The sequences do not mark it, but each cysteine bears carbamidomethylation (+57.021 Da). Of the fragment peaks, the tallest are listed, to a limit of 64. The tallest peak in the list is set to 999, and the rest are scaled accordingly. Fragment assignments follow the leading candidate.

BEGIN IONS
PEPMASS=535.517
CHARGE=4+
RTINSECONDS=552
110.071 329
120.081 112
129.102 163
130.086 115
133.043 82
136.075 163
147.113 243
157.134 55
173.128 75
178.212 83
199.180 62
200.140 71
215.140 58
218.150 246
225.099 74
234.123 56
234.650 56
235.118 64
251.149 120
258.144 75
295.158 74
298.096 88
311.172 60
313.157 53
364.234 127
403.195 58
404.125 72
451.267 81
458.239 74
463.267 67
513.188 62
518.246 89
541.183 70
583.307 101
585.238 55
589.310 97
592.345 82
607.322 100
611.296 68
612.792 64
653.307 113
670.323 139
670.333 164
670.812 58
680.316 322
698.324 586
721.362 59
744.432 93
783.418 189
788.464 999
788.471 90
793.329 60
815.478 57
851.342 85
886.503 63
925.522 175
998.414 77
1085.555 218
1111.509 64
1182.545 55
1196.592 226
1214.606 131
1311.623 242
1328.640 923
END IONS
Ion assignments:
y_1	147.113
y_2	218.150
y_5	592.345
y_7	788.464
y_8	925.522
y_8++	463.267
y_9	1085.555
y_10	1214.606
y_11	1328.640
y_12++	721.362
b_3	364.234
b_4	451.267
b_5	611.296
b_6	698.324
y_1-H2O	129.102
y_1-NH3	130.086
y_2-H2O	200.140
y_10-H2O	1196.592
y_11-NH3	1311.623
b_6-H2O	680.316
a_2	199.180
a_6	670.333
int. HS	225.099
int. HP	235.118
int. LH	251.149
int. CH	298.096
int. PVN	311.172
int. NEC	404.125
int. PVNF	458.239
int. NECH	541.183
imm(H)	110.071
imm(F)	120.081
imm(C(cam))	133.043
Leading candidate: LLHSCSLNECHPVNFLAK, firm
Modified residues: only the fixed ones
Chemical formula: C93H147N27O27S2
Calculated monoisotopic mass: 2138.0401 Da
Intensity explained: 72%
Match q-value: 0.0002

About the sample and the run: The proteins underwent trypsin digestion. These spectra were measured on Orbitrap Fusion Lumos.